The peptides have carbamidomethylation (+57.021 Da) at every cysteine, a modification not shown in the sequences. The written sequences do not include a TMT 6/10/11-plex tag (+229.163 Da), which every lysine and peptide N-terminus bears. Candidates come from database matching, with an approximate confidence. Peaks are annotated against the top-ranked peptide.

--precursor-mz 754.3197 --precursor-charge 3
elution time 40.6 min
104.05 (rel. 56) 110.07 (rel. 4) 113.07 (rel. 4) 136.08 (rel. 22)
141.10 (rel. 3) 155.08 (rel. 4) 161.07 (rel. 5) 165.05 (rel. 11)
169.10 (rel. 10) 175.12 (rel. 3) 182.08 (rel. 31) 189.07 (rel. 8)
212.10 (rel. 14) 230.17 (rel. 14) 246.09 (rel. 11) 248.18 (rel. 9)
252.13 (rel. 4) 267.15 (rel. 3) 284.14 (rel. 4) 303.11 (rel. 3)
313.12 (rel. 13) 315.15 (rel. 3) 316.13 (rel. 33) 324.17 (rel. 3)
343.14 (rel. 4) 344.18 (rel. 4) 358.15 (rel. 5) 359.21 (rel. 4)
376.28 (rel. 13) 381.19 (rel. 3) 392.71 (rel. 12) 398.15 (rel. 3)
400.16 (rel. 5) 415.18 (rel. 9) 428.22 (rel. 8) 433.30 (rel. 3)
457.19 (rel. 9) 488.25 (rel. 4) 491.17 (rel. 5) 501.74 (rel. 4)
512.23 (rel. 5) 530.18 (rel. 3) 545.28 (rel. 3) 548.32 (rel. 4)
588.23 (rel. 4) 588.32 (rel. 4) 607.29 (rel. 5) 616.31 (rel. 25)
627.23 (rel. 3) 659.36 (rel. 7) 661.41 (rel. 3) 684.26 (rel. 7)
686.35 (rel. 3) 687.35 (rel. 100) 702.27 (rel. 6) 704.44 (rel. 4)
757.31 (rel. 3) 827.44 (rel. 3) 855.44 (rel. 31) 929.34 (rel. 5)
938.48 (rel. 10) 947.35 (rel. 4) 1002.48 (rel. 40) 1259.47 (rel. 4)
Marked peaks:
y1: 182.08
y2: 313.12
y14: 1259.47
b1: 359.21
b2: 488.25
b3: 545.28
b4: 616.31
b5: 687.35
b7: 855.44
b8: 1002.48
b8-CH4SO: 938.48
a4: 588.32
a5: 659.36
a7: 827.44
AP-CO internal: 141.10
PG internal: 155.08
GM-CO internal: 161.07
AP internal: 169.10
GM internal: 189.07
PGG internal: 212.10
GGM internal: 246.09
GGMG internal: 303.11
PAM[Oxidation] internal: 316.13
PGGM internal: 343.14
PGGMG internal: 400.16
PGGMGG internal: 457.19
immonium M: 104.05
immonium Y: 136.08
whole tag: 230.17
Proposed sequence: EEGAAPAM[Oxidation]PGGMGGMGGMGGMY (90%)
PTMs: oxidation on M8; Molecular formula: C89[13C]4H146N23[15N]O31S5; Precursor error: +3.5 ppm; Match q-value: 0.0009; Protein match: Chaperonin GroEL (groL, A0A6P1ZMB9); Protein positions: 527-548; Taxon: Oceanidesulfovibrio marinus; Precursor neutral mass: 2259.937 Da; Residues whose order the peaks leave open: P6-A7, P9-G20

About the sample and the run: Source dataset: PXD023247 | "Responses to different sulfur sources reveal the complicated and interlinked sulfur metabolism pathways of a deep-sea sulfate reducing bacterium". Sample: Oceanidesulfovibrio marinus. The proteins underwent trypsin digestion. Which instrument and fragmentation? Q Exactive Plus and HCD.